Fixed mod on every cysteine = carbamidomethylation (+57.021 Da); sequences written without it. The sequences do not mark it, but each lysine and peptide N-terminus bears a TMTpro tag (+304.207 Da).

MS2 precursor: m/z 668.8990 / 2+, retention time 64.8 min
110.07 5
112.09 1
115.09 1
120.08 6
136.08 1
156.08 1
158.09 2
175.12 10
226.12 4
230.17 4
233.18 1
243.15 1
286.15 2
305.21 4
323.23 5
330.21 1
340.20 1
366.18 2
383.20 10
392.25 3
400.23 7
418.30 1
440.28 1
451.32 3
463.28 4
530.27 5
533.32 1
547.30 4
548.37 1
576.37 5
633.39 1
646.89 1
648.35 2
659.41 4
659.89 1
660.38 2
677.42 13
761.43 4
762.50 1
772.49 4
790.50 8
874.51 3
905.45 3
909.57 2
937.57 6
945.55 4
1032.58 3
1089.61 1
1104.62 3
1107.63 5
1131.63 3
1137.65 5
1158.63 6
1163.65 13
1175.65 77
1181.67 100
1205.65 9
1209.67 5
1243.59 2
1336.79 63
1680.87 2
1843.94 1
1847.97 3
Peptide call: SAITIFPQR
ID confidence: firm
Elemental formula: C55[13C]7H102N14[15N]2O16; Bonds covered: 7 of 8; Source protein: Nitric oxide synthase 1 (Nos1, P29476); Protein's organism: Rattus norvegicus; Neutral mass: 1335.783 Da
Annotation:
1336.79,precursor+
677.42,b4+
175.12,y1+
383.20,y3-NH3+
790.50,b5+
400.23,y3+
120.08,imm. F
937.57,b6+
576.37,b3+
530.27,y4-NH3+
945.55,y8+
761.43,y6+
463.28,b2+
659.41,b4-H2O+
772.49,b5-H2O+
305.21,whole tag
547.30,y4+
392.25,b1+
874.51,y7+
660.38,y5+
909.57,a6+
158.09,y1-NH3+
286.15,y2-NH3+
762.50,a5+
659.89,precursor-H2O++
548.37,a3+
112.09,imm. R-NH3

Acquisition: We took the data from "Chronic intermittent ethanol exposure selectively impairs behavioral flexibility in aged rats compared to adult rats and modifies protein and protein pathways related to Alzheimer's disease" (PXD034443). Source species: Rattus norvegicus. Experimental condition: material: hippocampus; time: young adult (8 weeks old at start); tmt mix: ethanol gavage and water gavage rats; fraction: 14. The peptides come from proteins digested with trypsin. The data come from Q Exactive HF.